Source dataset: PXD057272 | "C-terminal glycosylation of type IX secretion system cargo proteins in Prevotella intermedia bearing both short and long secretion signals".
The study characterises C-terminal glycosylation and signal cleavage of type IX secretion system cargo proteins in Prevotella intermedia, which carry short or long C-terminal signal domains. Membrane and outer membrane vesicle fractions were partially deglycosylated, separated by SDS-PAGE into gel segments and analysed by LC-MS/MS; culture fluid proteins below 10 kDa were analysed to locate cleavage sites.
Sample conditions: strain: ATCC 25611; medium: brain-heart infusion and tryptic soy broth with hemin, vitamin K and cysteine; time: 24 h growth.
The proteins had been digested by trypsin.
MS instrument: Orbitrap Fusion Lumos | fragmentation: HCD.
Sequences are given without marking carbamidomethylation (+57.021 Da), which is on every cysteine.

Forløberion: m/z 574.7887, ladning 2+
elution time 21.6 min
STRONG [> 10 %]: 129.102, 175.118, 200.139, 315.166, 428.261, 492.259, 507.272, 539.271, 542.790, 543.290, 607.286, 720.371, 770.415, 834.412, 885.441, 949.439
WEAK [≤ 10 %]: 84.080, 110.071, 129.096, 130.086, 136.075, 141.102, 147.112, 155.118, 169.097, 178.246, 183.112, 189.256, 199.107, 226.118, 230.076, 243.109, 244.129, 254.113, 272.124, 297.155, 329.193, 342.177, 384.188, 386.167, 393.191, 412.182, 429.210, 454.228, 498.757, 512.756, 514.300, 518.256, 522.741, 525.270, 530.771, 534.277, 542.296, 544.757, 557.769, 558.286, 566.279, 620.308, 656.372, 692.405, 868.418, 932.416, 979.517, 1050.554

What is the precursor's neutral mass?
The value is 1147.563 Da, the product of (m/z − 1.00728) and 2.

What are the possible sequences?
AKDNLDVAM(+15.99)R
ID confidence: 99%

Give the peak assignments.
[(885.441, "y8-CH4SO"), (949.439, "y8"), (543.290, "y5-CH4SO"), (542.790, "p-CH4SO^2+"), (200.139, "b2"), (607.286, "y5"), (770.415, "y7-CH4SO"), (834.412, "y7"), (539.271, "y9^2+"), (507.272, "y9-CH4SO^2+"), (720.371, "y6"), (492.259, "y4"), (315.166, "b3"), (175.118, "y1"), (428.261, "y4-CH4SO"), (84.080, "Imm-K-NH3"), (393.191, "y3"), (329.193, "y3-CH4SO"), (656.372, "y6-CH4SO"), (525.270, "b5-NH3"), (514.300, "a5"), (566.279, "p-NH3^2+"), (542.296, "b5"), (412.182, "b4-NH3"), (932.416, "y8-NH3"), (183.112, "b2-NH3"), (429.210, "b4"), (297.155, "b3-H2O")]

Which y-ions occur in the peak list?
y1, y3, y4, y5, y6, y7, y8 and y9.

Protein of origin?
N-acetylmuramoyl-L-alanine amidase (PI172_0819, A0AAD1BFW5), residues 139 to 148; number of other genes with the same peptide: 13.

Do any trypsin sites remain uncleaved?
Yes, 1; the enzyme did not cut after K2.

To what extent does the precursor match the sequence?
Theory gives m/z 574.7901; the error is then -2.4 ppm.